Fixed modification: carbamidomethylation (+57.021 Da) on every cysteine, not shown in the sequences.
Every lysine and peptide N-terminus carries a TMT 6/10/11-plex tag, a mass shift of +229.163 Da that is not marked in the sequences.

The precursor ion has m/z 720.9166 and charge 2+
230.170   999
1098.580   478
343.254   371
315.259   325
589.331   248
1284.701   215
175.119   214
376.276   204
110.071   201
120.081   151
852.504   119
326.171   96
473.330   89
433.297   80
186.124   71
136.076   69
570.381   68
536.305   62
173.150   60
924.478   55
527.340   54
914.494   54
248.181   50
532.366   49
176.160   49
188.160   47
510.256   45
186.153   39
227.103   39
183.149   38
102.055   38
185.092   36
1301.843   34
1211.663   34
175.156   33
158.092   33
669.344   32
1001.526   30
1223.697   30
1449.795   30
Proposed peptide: LPSPLDITAER
Confidence: very strong
Matched intensity: 62%; Bonds covered: 5 of 10; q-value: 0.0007; Protein match: Elongation factor-like GTPase 1 (EFL1, Q7Z2Z2); Location: 363-373; Protein's organism: Homo sapiens; Neutral mass: 1439.819 Da
Peak annotations:
230.170   999 (whole tag)
1098.580   478 (y10)
343.254   371 (b1)
315.259   325 (a1)
589.331   248 (y5)
1284.701   215 (?)
175.119   214 (y1)
376.276   204 (?)
110.071   201 (?)
120.081   151 (?)
852.504   119 (b6)
326.171   96 (int. PLD)
473.330   89 (?)
433.297   80 (?)
186.124   71 (?)
136.076   69 (?)
570.381   68 (?)
536.305   62 (?)
173.150   60 (?)
924.478   55 (?)
527.340   54 (b3)
914.494   54 (y8)
248.181   50 (?)
532.366   49 (?)
176.160   49 (?)
188.160   47 (?)
510.256   45 (int. PSPLD)
186.153   39 (?)
227.103   39 (?)
183.149   38 (?)
102.055   38 (imm(E))
185.092   36 (?)
1301.843   34 (?)
1211.663   34 (?)
175.156   33 (?)
158.092   33 (y1-NH3)
669.344   32 (?)
1001.526   30 (y9)
1223.697   30 (?)
1449.795   30 (?)

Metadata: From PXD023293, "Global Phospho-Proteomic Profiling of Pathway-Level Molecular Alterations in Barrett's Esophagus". The sample is from Homo sapiens. Conditions of this sample: material: esophageal biopsy; multiplexed: Barrett's esophagus, paired adjacent normal and non-Barrett's control biopsies. Peptides were produced with trypsin as the protease. The instrument used was Q Exactive HF-X. Fragment m/z values are singly charged equivalents where a charge could be assigned, and as recorded otherwise.